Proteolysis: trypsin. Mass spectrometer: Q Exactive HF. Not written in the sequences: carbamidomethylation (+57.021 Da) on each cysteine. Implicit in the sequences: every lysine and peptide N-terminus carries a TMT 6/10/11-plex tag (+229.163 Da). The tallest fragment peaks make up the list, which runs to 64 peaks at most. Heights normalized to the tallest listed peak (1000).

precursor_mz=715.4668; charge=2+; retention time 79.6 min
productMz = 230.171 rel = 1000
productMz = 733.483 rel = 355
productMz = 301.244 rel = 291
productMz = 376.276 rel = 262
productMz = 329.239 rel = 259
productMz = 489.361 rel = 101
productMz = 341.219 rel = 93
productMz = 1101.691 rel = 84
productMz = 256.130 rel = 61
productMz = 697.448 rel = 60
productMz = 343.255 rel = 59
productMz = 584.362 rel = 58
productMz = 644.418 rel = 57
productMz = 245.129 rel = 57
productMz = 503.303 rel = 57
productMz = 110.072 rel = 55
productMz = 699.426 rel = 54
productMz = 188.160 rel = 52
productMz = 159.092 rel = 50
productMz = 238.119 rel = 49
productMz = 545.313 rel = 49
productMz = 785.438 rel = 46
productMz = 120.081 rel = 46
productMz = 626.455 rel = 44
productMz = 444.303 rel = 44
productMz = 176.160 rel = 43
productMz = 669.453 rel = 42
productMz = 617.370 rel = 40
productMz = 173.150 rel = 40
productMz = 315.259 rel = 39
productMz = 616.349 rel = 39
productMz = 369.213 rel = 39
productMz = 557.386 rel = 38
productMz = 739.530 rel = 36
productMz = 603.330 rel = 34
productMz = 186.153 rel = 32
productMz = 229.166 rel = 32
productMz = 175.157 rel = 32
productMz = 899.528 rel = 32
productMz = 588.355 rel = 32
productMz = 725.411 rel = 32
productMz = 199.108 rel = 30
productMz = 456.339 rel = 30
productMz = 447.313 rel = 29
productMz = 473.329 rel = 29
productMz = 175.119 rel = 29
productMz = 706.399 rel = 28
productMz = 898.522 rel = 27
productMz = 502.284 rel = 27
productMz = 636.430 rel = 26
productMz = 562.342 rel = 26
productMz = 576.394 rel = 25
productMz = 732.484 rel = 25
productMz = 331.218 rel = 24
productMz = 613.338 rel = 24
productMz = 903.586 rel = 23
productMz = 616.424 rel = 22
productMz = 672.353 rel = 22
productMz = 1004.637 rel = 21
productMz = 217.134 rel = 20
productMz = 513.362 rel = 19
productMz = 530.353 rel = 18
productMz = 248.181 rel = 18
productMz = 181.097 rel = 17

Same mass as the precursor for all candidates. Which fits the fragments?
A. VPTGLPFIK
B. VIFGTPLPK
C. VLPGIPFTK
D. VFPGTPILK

Best fit: A
Totals of matched b and y ions: 10 for A, 4 for B, 3 for C and 4 for D.

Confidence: 99%
Ion assignments: {"Imm-F": 120.081, "whole tag": 230.171, "internal PTG-H2O": 238.119, "internal PTG": 256.130, "a1": 301.244, "b1": 329.239, "internal PTGL": 369.213, "y1": 376.276, "y2": 489.361, "b4": 584.362, "internal PTGLPF": 613.338, "y3": 636.430, "a5": 669.453, "b5": 697.448, "y4": 733.483, "y6": 903.586, "y7": 1004.637, "y8": 1101.691}
Probably mixed in: GPGGSSLLIEALSNSGPK (3+, m/z 714.75): y2 473.329, y3 530.353, b6 672.353, b7 785.438, b8 898.522